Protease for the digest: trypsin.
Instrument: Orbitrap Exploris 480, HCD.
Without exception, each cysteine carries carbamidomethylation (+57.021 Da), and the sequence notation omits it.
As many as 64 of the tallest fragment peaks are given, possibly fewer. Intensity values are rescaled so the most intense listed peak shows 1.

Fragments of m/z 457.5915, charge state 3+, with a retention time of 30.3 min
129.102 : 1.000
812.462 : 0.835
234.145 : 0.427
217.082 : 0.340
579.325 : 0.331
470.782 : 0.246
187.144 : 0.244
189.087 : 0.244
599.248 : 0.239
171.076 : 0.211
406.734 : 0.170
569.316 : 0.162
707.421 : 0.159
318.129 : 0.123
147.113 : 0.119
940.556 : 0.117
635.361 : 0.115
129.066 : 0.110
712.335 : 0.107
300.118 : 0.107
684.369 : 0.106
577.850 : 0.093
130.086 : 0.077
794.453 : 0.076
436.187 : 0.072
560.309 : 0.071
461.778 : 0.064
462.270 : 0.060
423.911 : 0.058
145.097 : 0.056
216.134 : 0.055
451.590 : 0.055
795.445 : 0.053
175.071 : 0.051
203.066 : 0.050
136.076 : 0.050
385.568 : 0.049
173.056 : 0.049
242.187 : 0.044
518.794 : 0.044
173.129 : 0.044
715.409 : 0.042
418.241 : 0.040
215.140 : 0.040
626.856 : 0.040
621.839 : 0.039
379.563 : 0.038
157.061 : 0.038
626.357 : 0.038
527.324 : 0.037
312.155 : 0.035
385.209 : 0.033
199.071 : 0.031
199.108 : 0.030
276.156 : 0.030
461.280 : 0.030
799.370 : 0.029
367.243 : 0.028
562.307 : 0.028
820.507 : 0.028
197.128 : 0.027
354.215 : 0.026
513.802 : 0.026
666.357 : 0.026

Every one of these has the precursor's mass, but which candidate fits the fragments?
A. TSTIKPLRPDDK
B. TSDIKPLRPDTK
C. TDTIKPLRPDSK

C, sequence TDTIKPLRPDSK.

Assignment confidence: firm, 99%
Assigned peaks:
y1-18	129.102
y1-17	130.086
y1	147.113
int(DS-28)	175.071
int(TI-28)	187.144
a2	189.087
int(TI-18)	197.128
b2-18	199.071
int(DS)	203.066
int(TI)	215.140
y2-18	216.134
b2	217.082
y2	234.145
int(IK)	242.187
b3-18	300.118
b3	318.129
int(PLR)	367.243
y10^3	385.568
y7^2	406.734
y11^3	423.911
prec-18^3	451.590
y8-18^2	461.778
y8-17^2	462.270
y8^2	470.782
y9^2	527.324
b10-18^2	560.309
b10^2	569.316
y10^2	577.850
int(PLRPD)	579.325
y11-18^2	626.357
y11-18^2 isotope	626.856
y11^2	635.361
int(PLRPDS)	666.357
y6	715.409
y7-18	794.453
y7	812.462
y8	940.556